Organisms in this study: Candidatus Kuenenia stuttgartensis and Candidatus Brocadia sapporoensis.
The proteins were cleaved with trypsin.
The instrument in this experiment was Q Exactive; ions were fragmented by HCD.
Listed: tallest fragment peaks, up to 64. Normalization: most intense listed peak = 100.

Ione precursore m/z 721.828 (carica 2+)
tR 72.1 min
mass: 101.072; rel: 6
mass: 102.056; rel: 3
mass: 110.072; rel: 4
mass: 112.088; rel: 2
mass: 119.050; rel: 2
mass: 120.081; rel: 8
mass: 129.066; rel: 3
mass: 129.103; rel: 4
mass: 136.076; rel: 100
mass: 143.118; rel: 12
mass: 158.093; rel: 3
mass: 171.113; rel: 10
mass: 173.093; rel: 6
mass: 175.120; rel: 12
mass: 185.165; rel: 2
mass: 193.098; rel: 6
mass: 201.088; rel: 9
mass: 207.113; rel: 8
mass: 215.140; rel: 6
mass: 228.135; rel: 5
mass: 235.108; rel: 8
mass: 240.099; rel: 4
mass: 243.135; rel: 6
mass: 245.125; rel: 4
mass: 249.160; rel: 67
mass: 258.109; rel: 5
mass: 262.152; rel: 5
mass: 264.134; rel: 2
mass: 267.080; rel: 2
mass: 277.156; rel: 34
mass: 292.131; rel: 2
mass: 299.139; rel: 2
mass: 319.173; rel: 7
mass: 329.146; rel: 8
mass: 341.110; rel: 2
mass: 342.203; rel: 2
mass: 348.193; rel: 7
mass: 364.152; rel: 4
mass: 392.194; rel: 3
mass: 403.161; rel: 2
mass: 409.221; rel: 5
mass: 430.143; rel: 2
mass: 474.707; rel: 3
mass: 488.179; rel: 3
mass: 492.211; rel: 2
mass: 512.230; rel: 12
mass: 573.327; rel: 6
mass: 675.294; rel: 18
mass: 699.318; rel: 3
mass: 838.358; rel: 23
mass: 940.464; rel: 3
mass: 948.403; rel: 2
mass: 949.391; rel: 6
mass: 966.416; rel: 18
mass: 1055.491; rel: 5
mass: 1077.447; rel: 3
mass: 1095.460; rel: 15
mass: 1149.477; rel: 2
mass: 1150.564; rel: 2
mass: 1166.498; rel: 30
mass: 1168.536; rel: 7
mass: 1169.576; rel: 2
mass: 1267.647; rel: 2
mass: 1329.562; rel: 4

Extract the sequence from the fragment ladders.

The precursor ion (m/z 721.828, charge 2+) has a neutral mass of 1441.641 Da.

Take water plus a proton (19.018) as the start and read the y series from the C-terminus:
y1 175.120: +156.102 = R
y2 262.152: +87.032 = S
y3 409.221: +147.069 = F
y4 512.230: +103.009 = C
y5 675.294: +163.064 = Y
y6 838.358: +163.064 = Y
y7 966.416: +128.058 = Q
y8 1095.460: +129.044 = E
y9 1166.498: +71.038 = A
y10 1329.562: +163.064 = Y
Step from the final y ion to the whole peptide (MH+): 113.09 = L/I

b ladder (N-terminus first), start = proton (1.007):
b2 277.156: +276.149 = perhaps L/I + Y (order unknown)
b3 348.193: +71.037 = A

The match is the peptide LYAEQYYCFSR. Its calculated mass is 1441.634 Da. Note that the steps do not separate L from I.

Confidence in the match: very high, 99%
Fragment matches:
y_1+	175.120
y_2+	262.152
y_3+	409.221
y_4+	512.230
y_5+	675.294
y_6+	838.358
y_7+	966.416
y_8+	1095.460
y_9+	1166.498
y_10+	1329.562
b_2+	277.156
b_3+	348.193
y_1-NH3+	158.093
y_2-NH3+	245.125
y_3-NH3+	392.194
y_5-H2O++	329.146
y_7-H2O+	948.403
y_7-NH3+	949.391
y_7-H2O++	474.707
y_8-H2O+	1077.447
y_9-NH3+	1149.477
a_2+	249.160
internal AE-CO	173.093
internal AE	201.088
internal YA-CO	207.113
internal YA	235.108
internal EQ-H2O	240.099
internal EQ	258.109
internal QY-CO	264.134
internal YC	267.080
internal QY	292.131
internal YAE	364.152
internal YYC	430.143
internal YAEQ	492.211
Imm-Q	101.072
Imm-E	102.056
Imm-R-NH3	112.088
Imm-F	120.081
Imm-Y	136.076